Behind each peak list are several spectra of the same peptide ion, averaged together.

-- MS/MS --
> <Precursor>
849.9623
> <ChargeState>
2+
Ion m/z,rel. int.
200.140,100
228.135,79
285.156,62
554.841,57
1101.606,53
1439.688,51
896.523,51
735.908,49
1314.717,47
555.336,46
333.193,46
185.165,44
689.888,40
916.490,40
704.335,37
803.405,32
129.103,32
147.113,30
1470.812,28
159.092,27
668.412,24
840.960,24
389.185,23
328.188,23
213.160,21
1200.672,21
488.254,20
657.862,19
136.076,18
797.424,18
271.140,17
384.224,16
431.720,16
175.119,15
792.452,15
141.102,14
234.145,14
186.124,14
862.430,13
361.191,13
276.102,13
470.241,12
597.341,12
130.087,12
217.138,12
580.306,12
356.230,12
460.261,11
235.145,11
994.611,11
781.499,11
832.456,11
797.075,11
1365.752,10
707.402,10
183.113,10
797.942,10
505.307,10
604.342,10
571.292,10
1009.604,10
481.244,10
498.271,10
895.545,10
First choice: NIGVNVK(cm)LVNQEWK
Est. probability: 99%
Alternatives: none close
PTMs: carboxymethylation on K7 | Elemental formula: C76H123N21O23 | Theoretical neutral mass: 1697.9101 Da | Share of listed intensity explained: 46% | Order not shown by the fragments: N1-I2, N10-E12
Fragment ions: 129.10 y1-H2O, 130.09 y1-NH3, 147.11 y1, 159.09 immonium W, 185.17 internal-LV-CO, 200.14 a2, 213.16 internal-LV, 228.14 b2, 271.14 internal-GVN, 285.16 b3, 333.19 y2, 356.23 a4, 384.22 b4, 481.24 b5-NH3, 498.27 b5, 580.31 b6-NH3, 597.34 b6, 704.34 y5, 803.41 y6, 840.96 prec-H2O^2, 896.52 b8, 916.49 y7

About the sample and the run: Species: Escherichia coli. Peptides were fragmented with HCD.